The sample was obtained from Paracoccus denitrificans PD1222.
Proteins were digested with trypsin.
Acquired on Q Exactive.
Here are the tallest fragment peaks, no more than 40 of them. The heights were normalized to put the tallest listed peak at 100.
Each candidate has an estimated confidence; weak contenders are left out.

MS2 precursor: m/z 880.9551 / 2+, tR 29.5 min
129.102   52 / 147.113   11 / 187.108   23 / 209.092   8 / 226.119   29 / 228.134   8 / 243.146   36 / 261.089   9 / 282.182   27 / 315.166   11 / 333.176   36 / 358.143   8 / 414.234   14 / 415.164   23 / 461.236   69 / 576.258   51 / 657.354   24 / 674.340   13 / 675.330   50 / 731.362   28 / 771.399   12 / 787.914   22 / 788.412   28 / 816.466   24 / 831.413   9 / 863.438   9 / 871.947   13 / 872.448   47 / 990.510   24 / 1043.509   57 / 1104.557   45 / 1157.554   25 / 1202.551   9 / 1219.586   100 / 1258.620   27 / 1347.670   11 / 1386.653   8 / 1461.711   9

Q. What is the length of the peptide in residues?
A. Peptide length = 17 residues.

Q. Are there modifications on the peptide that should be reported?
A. Modifications to report: none.

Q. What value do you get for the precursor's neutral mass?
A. (m/z − 1.00728) × 2 = 1759.896 Da.

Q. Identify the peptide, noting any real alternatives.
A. VSINKDNTTIVDGAGEK, probability 99%

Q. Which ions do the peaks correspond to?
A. 147.113 is y1 +K | 333.176 is y3 +GE | 461.236 is y5 +GA | 576.258 is y6 +D | 675.330 is y7 +V | 788.412 is y8 +I | 990.510 is y10 +TT | 1104.557 is y11 +N | 1219.586 is y12 +D | 1347.670 is y13 +K | 674.340 is y13(2+) | 1461.711 is y14 +N | 731.362 is y14(2+) | 787.914 is y15(2+) +I | 831.413 is y16(2+) +S | 187.108 is b2 +VS | 414.234 is b4 +IN | 657.354 is b6 +KD | 771.399 is b7 +N | 872.448 is b8 +T | 129.102 is y1-H2O | 315.166 is y3-H2O | 1202.551 is y12-NH3 | 282.182 is b3-H2O | 871.947 is prec-H2O(2+) | 228.134 is int(IN) | 243.146 is int(NK)

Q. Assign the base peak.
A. The ion at m/z 1219.586 is y12, corresponding to the last 12 residues (DNTTIVDGAGEK), charge 1+.

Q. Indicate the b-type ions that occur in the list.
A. b2, b4, b6, b7 and b8.

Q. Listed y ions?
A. y1, y3, y5, y6, y7, y8, y10, y11, y12, y13, y14, y15 and y16.